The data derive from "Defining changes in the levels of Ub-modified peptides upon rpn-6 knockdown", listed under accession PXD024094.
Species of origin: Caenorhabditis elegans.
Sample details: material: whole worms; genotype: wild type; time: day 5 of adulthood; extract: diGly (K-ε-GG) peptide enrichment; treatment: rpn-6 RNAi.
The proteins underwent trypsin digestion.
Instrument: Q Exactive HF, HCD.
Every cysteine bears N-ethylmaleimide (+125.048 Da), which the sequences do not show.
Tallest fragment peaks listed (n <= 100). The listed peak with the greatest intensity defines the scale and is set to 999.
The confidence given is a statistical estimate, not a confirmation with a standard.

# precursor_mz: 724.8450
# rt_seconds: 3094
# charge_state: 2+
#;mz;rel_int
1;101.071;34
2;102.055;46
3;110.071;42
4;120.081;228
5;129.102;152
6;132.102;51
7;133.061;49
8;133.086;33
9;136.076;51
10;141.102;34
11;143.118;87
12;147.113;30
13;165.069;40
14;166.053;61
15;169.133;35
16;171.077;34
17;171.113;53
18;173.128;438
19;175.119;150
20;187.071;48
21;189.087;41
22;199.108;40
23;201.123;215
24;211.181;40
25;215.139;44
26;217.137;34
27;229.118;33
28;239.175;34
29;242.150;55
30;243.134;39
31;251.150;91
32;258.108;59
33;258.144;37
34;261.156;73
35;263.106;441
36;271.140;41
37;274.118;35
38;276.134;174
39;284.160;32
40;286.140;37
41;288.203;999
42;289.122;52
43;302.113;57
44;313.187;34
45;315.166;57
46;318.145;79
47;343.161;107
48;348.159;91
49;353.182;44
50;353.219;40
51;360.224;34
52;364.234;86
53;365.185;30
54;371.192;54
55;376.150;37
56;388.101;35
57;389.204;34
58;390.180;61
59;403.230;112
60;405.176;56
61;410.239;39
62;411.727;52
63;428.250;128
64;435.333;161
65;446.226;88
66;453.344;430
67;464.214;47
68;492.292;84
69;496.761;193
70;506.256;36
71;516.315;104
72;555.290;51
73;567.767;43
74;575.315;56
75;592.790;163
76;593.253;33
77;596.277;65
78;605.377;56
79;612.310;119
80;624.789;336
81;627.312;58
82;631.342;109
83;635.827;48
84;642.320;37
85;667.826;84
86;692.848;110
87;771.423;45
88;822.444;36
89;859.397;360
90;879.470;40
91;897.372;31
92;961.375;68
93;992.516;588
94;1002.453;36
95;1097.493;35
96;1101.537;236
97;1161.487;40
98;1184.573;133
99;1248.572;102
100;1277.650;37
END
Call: SIM(+15.99)K(+114.04)CDIDIR, 0.99
Modified residues: oxidation on M3 and a diglycine remnant of ubiquitin on K4
Molecular formula: C59H101N17O21S2
Monoisotopic mass: 1447.6799 Da
Mass error: -3.1 ppm
Intensity explained: 38%
Cleavages seen: 8 of 9
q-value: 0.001
Measured neutral mass: 1447.675 Da
Termini: one end was not made by the enzyme
Order not shown by the fragments: S1-I2
Ion assignments:
y2	288.203
a2	173.128
y6	859.397
y8^2	624.789
y7	1101.537
b2	201.123
y8-CH4SO^2	592.790
y1	175.119
y8-CH4SO	1184.573
y3	403.230
precursor-CH4SO^2	692.848
y5	631.342
y4	516.315
y8	1248.572
b3	348.159
b8	1161.487
b8-CH4SO	1097.493
b3-CH4SO	284.160